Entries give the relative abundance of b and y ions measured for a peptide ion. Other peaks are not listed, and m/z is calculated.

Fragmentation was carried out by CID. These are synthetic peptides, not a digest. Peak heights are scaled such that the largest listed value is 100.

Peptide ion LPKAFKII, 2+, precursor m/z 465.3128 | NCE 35
132.102:1% y1
211.144:6% b2
245.186:10% y2
279.176:1% b5^2
296.197:1% y5^2
339.239:6% b3
343.223:10% b6^2
360.244:75% y6^2
373.281:8% y3
399.765:53% b7^2
408.771:100% y7^2
410.276:5% b4
520.349:8% y4
557.345:5% b5
591.386:19% y5
685.440:18% b6
719.481:16% y6
798.524:18% b7
816.534:5% y7

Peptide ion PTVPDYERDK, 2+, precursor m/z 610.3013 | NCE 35
199.108:3% b2
262.140:1% y2
298.176:7% b3
395.229:1% b4
413.190:1% y6^2
418.241:4% y3
461.717:12% y7^2
479.735:1% b8^2
510.256:7% b5
511.251:17% y8^2
537.249:5% b9^2
547.283:3% y4
561.775:6% y9^2
673.319:1% b6
710.347:14% y5
802.362:1% b7
825.374:3% y6
922.427:100% y7
958.463:1% b8
1021.495:7% y8
1073.490:5% b9
1122.543:1% y9

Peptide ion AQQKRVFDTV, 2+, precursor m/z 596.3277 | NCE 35
200.103:14% b2
219.134:10% y2
306.682:1% b5^2
328.162:6% b3
334.161:2% y3
356.217:3% b6^2
429.751:22% b7^2
432.751:1% y7^2
456.257:2% b4
481.229:3% y4
487.264:100% b8^2
496.780:15% y8^2
537.788:45% b9^2
560.809:6% y9^2
580.298:2% y5
612.358:15% b5
711.426:21% b6
736.399:27% y6
858.494:20% b7
864.494:20% y7
973.521:17% b8
992.552:29% y8
1074.569:1% b9
1120.611:1% y9

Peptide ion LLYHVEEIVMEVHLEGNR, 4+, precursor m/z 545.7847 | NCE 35
175.119:3% y1
227.175:18% b2
238.117:1% y4^2
242.461:1% y6^3
264.152:1% b4^2
275.484:1% y7^3
289.162:2% y2
294.659:1% y5^2
318.498:2% y8^3
346.183:13% y3
362.178:14% y9^3
363.188:26% y6^2
378.208:8% b6^2
390.239:2% b3
395.201:60% y10^3
412.722:55% y7^2
432.896:23% y11^3
442.729:27% b7^2
475.226:22% y4
477.244:30% y8^2
499.271:35% b8^2
527.298:34% b4
531.610:15% b13^3
548.805:1% b9^2
551.947:1% y14^3
569.304:2% b14^3
588.310:24% y5
592.298:100% y10^2
597.633:7% y15^3
612.318:2% b15^3
614.326:8% b10^2
626.366:3% b5
631.326:4% b16^3
648.840:21% y11^2
651.988:3% y16^3
678.847:15% b11^2
689.682:41% y17^3
713.361:16% y12^2
725.369:22% y6
728.381:9% b12^2
755.409:6% b6
777.883:5% y13^2
824.437:7% y7
827.417:10% y14^2
853.453:1% b14^2
884.451:45% b7
895.946:1% y15^2
946.485:1% b16^2
953.480:2% y8
977.478:1% y16^2
997.535:37% b8
1003.506:1% b17^2
1034.020:1% y17^2
1084.520:1% y9
1096.604:6% b9

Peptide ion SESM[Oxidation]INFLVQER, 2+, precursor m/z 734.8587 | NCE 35
217.082:1% b2
304.114:22% b3
304.162:22% y2
396.224:3% y6^2
432.220:100% y3
451.149:15% b4
453.246:6% y7^2
531.289:100% y4
564.233:38% b5
583.305:26% y9^2
626.821:91% y10^2
644.373:90% y5
678.276:37% b6
791.441:42% y6
825.345:32% b7
905.484:81% y7
938.429:28% b8
1018.568:35% y8
1037.497:45% b9
1165.556:19% b10
1165.603:19% y9
1252.635:13% y10
1294.598:16% b11

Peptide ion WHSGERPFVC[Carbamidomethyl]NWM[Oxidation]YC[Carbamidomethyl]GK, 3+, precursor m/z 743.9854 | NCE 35
264.118:1% y4^2
299.124:1% b5^2
324.146:20% b2
337.635:1% y5^2
364.165:2% y3
377.175:1% b6^2
411.178:2% b3
468.199:1% b4
499.236:1% b8^2
527.228:2% y4
548.770:1% b9^2
567.712:1% y8^2
597.242:2% b5
617.246:1% y9^2
674.264:2% y5
685.807:3% b11^2
690.780:1% y10^2
739.307:1% y11^2
753.343:1% b6
778.846:1% b12^2
817.357:1% y12^2
850.395:1% b7
852.364:1% b13^2
860.343:1% y6
881.879:1% y13^2
910.389:26% y14^2
933.896:1% b14^2
953.905:100% y15^2
974.386:1% y7
997.464:1% b8
1013.911:1% b15^2
1022.435:4% y16^2
1042.422:2% b16^2
1096.532:1% b9
1134.417:1% y8
1233.485:1% y9
1256.563:1% b10
1370.606:1% b11
1380.553:1% y10
1477.606:1% y11
1819.771:1% y14

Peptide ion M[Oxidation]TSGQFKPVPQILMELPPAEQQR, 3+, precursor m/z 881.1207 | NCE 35
303.178:1% y2
336.122:1% b3
398.687:1% b7^2
431.236:3% y3
469.756:2% y8^2
521.202:3% b5
534.278:1% y9^2
545.273:2% b10^2
560.279:3% y4
631.316:1% y5
656.340:1% y11^2
665.845:10% b12^2
722.387:18% b13^2
728.369:6% y6
787.907:26% b14^2
796.366:12% b7
825.421:100% y7
825.438:100% y14^2
852.428:57% b15^2
874.972:4% y15^2
893.419:3% b8
923.498:2% y16^2
938.505:6% y8
987.546:1% y17^2
992.487:11% b9
1041.542:7% b19^2
1061.080:3% y18^2
1067.548:4% y9
1089.540:5% b10
1106.063:3% b20^2
1125.109:5% y19^2
1170.092:13% b21^2
1197.136:8% y21^2
1198.589:3% y10
1217.598:4% b11
1234.122:2% b22^2
1311.673:1% y11
1424.757:1% y12
1443.766:2% b13
1552.815:1% y13
1703.849:1% b15
1816.934:7% b16

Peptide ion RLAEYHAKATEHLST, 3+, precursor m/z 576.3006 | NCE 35
171.118:1% b3^2
207.098:2% y2
229.124:1% y4^2
270.192:1% b2
317.171:2% b5^2
320.182:2% y3
341.230:4% b3
344.169:12% y6^2
385.701:27% b6^2
421.219:21% b7^2
443.735:5% y8^2
457.241:68% y4
470.272:100% b4
479.254:9% y9^2
485.267:22% b8^2
547.783:6% y10^2
571.309:3% b10^2
586.283:2% y5
629.315:17% y11^2
633.336:14% b5
635.831:10% b11^2
687.331:4% y6
704.360:93% b12^2
729.355:2% y13^2
758.368:12% y7
760.902:52% b13^2
770.394:10% b6
785.897:3% y14^2
804.418:6% b14^2
841.432:6% b7
886.463:7% y8
957.500:4% y9
969.526:1% b8
1040.564:1% b9
1094.559:1% y10

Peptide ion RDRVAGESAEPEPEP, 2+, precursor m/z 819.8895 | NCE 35
245.113:1% y2
272.135:2% b2
342.166:4% y3
392.707:1% b7^2
428.236:1% b3
436.223:1% b8^2
471.209:1% y4
527.305:1% b4
536.263:5% b10^2
568.261:4% y5
584.789:2% b11^2
598.342:1% b5
649.310:27% b12^2
655.363:1% b6
697.304:1% y6
697.837:3% b13^2
741.839:1% y14^2
762.358:100% b14^2
768.341:1% y7
784.406:3% b7
855.373:1% y8
942.475:2% b9
984.416:1% y9
1041.437:1% y10
1071.518:5% b10
1112.474:1% y11
1168.571:1% b11
1211.543:1% y12
1297.613:1% b12
1367.644:4% y13
1482.671:1% y14
1523.708:1% b14

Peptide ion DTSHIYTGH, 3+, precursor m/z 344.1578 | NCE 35
156.077:18% y1
213.098:3% y2
217.082:17% b2
221.090:1% b4^2
239.108:1% y4^2
295.650:9% y5^2
314.146:10% y3
359.164:3% b6^2
364.180:4% y6^2
407.696:100% y7^2
409.688:2% b7^2
438.198:10% b8^2
441.173:5% b4
458.220:13% y8^2
477.209:6% y4
554.257:1% b5
590.293:2% y5
727.352:1% y6

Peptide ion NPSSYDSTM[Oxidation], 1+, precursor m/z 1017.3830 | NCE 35
299.135:1% b3
354.133:5% y3
386.167:4% b4
469.160:10% y4
549.230:9% b5
632.223:29% y5
664.257:73% b6
719.255:51% y6
751.289:30% b7
806.287:35% y7
852.337:37% b8
903.340:100% y8

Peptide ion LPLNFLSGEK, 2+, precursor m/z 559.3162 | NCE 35
211.144:5% b2
276.155:1% y2
324.228:2% b3
333.177:2% y3
340.684:1% y6^2
397.706:1% y7^2
420.209:6% y4
438.271:2% b4
454.248:2% y8^2
502.774:100% y9^2
533.293:7% y5
585.340:2% b5
680.361:9% y6
698.424:2% b6
785.456:1% b7
794.404:19% y7
842.477:1% b8
907.488:21% y8
971.520:2% b9
1004.541:9% y9

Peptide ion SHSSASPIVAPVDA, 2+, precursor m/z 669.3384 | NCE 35
205.082:1% y2
225.098:1% b2
304.150:1% y3
312.130:10% b3
327.646:1% b7^2
384.188:1% b8^2
399.162:1% b4
401.203:68% y4
433.722:1% b9^2
469.241:3% b10^2
470.199:3% b5
472.240:66% y5
517.767:8% b11^2
557.231:10% b6
567.301:18% b12^2
571.309:8% y6
624.815:19% b13^2
684.393:1% y7
767.368:14% b8
781.445:10% y8
866.437:82% b9
868.477:5% y9
937.474:100% b10
939.515:2% y10
1026.547:1% y11
1034.526:1% b11
1113.579:1% y12
1133.595:6% b12

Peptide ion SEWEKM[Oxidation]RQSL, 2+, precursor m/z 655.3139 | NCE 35
217.082:6% b2
219.134:1% y2
347.193:2% y3
389.716:5% y6^2
403.161:12% b3
404.171:2% b6^2
454.237:3% y7^2
482.221:12% b7^2
503.294:19% y4
532.204:22% b4
546.251:21% b8^2
547.277:100% y8^2
589.767:19% b9^2
611.798:5% y9^2
650.329:1% y5
660.299:2% b5
778.424:26% y6
807.334:3% b6
907.467:16% y7
963.435:7% b7
1091.494:1% b8
1093.546:5% y8